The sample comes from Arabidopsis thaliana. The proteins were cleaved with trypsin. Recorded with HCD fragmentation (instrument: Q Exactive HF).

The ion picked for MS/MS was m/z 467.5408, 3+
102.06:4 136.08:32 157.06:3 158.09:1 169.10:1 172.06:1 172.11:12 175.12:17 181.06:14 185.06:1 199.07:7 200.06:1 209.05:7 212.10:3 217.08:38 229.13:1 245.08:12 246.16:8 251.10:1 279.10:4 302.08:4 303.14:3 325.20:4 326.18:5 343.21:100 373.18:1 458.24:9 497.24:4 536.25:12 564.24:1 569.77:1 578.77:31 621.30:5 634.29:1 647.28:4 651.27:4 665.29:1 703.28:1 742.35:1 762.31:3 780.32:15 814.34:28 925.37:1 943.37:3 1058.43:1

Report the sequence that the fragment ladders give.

The precursor ion at m/z 467.5408 carries charge 3+, so its neutral mass is 1399.601 Da.

y ions: C-terminus first, starting mass water plus a proton (19.018):
y1 175.12: +156.10 = R
y2 246.16: +71.04 = A
y3 343.21: +97.05 = P
y4 458.24: +115.03 = D
y5 621.30: +163.06 = Y
MH+ - last y ion: 779.31 = a stretch that the mass alone does not identify

b ions in order from the N-terminus, measured from a proton (1.007):
b2 245.08: +244.07 = a gap consistent with D + E, or M(+15.99) + P
b4 564.24: +319.16 = a gap consistent with R + Y
b5 665.29: +101.05 = T
b6 780.32: +115.03 = D
b7 943.37: +163.05 = Y

These steps get as far as (244.07 Da)(319.16 Da)TDYDPAR, leaving the gaps open.

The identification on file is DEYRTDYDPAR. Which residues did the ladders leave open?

The gap of 244.07 is DE, calculated 244.070.
The gap of 319.16 is YR, calculated 319.164.
The peptide's calculated mass is 1399.600 Da.

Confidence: confident, 99%
Peak labels:
mz,ion
102.06,immonium E
136.08,immonium Y
158.09,y1-NH3
169.10,int. PA
172.11,y3++
175.12,y1
217.08,a2
229.13,y2-NH3
245.08,b2
246.16,y2
251.10,int. DY-CO
279.10,int. DY
325.20,y3-H2O
326.18,y3-NH3
343.21,y3
373.18,int. RTD
458.24,y4
497.24,y8++
536.25,a4
564.24,b4
569.77,y9-H2O++
578.77,y9++
621.30,y5
634.29,y10-H2O++
647.28,b5-H2O
665.29,b5
762.31,b6-H2O
780.32,b6
925.37,b7-H2O
943.37,b7